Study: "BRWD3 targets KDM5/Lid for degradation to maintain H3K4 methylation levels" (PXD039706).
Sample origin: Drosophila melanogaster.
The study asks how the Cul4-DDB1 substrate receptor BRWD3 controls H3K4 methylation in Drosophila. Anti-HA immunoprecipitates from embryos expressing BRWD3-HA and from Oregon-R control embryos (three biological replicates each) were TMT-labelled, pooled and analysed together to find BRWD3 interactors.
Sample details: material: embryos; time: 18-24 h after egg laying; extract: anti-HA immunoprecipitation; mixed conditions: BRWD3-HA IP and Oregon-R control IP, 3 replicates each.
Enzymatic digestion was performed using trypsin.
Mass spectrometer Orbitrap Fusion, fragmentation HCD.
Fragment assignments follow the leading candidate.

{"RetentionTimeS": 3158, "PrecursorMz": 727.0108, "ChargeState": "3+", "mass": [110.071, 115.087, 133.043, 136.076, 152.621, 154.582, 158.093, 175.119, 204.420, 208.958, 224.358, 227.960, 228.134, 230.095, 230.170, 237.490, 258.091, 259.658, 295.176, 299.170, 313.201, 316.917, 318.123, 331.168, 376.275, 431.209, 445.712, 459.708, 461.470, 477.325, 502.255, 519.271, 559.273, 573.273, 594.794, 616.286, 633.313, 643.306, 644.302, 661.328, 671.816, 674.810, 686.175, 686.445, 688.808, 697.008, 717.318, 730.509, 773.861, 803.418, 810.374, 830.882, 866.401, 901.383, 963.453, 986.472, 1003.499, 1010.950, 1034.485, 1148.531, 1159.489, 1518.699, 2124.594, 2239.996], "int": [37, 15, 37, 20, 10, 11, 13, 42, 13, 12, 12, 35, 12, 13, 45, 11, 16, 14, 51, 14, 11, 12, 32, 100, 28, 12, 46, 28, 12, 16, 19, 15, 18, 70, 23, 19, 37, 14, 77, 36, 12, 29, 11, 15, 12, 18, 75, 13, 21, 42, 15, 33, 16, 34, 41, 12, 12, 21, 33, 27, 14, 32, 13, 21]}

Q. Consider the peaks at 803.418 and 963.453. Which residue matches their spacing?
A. That is a gap of 160.035, so it matches cysteine (C) with carbamidomethylation (residue mass 160.031).

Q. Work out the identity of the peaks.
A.
y1 +R: 175.119
y4 +AIC[Carbamidomethyl]: 519.271
y5 +N: 633.313
y7 +GI: 803.418
y8 +C[Carbamidomethyl]: 963.453
y9 +A: 1034.485
y10 +N: 1148.531
y13 +PC[Carbamidomethyl]L: 1518.699
b3 +[TMT6plex]-C[Carbamidomethyl]RD: 661.328
b3++: 331.168
b5++ +PC[Carbamidomethyl]: 459.708
b7++ +LN: 573.273
b9++ +AC[Carbamidomethyl]: 688.808
b10++ +G: 717.318
b11++ +I: 773.861
b12++ +N: 830.882
b13++ +A: 866.401
y1-NH3: 158.093
y2-NH3: 318.123
y3-NH3: 431.209
y5-NH3: 616.286
b3-NH3: 644.302
b5-NH3: 901.383
internal-LN: 228.134
internal-PC[Carbamidomethyl]-CO: 230.095
internal-PC[Carbamidomethyl]: 258.091
internal-LNA: 299.170
immonium C(cam): 133.043
tag ion: 230.170

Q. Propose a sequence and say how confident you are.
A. [TMT6plex]-C[Carbamidomethyl]RDPC[Carbamidomethyl]LNAC[Carbamidomethyl]GINAIC[Carbamidomethyl]R
Conf.: 99%

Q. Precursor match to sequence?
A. The error is -0.5 ppm, given a calculated m/z of 727.0112.

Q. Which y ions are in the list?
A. y1, y4, y5, y7, y8, y9, y10 and y13.

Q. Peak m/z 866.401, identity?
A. m/z: 866.401 | Ion: b13++ | Description: the first 13 residues (CRDPCLNACGINA), charge 2+

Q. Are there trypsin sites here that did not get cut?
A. 1 found, after R2.